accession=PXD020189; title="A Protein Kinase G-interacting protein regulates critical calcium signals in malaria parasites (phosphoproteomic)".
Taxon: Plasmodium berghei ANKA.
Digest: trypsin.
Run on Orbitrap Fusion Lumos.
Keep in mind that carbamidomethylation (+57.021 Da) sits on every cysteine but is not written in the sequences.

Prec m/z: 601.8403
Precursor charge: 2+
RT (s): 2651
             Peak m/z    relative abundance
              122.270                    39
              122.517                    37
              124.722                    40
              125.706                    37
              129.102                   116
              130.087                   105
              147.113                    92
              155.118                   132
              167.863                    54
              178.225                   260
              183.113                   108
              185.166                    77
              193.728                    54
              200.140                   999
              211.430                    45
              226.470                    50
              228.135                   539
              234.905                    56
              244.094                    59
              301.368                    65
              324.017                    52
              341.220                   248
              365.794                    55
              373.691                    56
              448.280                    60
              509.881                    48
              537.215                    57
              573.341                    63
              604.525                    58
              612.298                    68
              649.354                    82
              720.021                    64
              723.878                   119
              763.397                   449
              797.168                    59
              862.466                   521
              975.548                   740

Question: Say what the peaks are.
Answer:
| m/z | ion |
|---|---|
| 200.140 | a2 |
| 975.548 | y9 |
| 228.135 | b2 |
| 862.466 | y8 |
| 763.397 | y7 |
| 341.220 | b3 |
| 129.102 | y1-H2O |
| 130.087 | y1-NH3 |
| 147.113 | y1 |
| 649.354 | y6 |
| 448.280 | y4 |
| 373.691 | y7-NH3²⁺ |

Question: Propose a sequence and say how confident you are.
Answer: NILVNSNTISK
Confidence: secure, 99%

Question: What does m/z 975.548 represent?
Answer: The ion observed at m/z 975.548 is y9. It represents the last 9 residues (LVNSNTISK), charge 1+.

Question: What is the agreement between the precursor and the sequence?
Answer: By calculation the m/z is 601.8406, which means an error of -0.5 ppm.